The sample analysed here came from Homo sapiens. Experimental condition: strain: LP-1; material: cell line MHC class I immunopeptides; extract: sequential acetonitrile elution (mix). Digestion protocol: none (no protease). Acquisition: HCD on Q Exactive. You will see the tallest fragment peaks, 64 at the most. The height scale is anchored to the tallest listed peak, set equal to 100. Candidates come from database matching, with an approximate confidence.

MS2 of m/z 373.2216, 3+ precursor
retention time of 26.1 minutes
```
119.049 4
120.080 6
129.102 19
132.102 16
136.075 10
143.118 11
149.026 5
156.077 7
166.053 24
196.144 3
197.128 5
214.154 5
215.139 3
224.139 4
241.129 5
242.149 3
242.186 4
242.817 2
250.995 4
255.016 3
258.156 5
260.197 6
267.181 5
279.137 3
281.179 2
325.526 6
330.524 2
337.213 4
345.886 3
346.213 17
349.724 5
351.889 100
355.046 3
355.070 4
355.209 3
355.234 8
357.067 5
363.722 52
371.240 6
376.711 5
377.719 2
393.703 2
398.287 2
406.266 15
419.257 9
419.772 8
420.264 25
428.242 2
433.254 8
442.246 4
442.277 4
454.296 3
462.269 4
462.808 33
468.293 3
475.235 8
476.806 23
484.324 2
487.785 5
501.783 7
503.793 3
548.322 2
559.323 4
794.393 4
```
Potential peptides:
1. TRLAQRLIM(+15.99)	almost certain
Modifications: oxidation on M9
Error: -0.7 ppm
Bond coverage: 7 of 8
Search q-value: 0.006
From protein: Sterol regulatory element-binding protein cleavage-activating protein (SCAP, Q12770)
Protein positions: 513-521
Species: Homo sapiens
Ions assigned: 166.053 is y1, 279.137 is y2, 548.322 is y4, 258.156 is b2, 371.240 is b3, 442.277 is b4, 363.722 is b6²⁺, 420.264 is b7²⁺, 476.806 is b8²⁺, 215.139 is y2-CH4SO, 484.324 is y4-CH4SO, 241.129 is b2-NH3, 355.209 is b6-NH3²⁺, 468.293 is b8-NH3²⁺, 351.889 is prec-CH4SO³⁺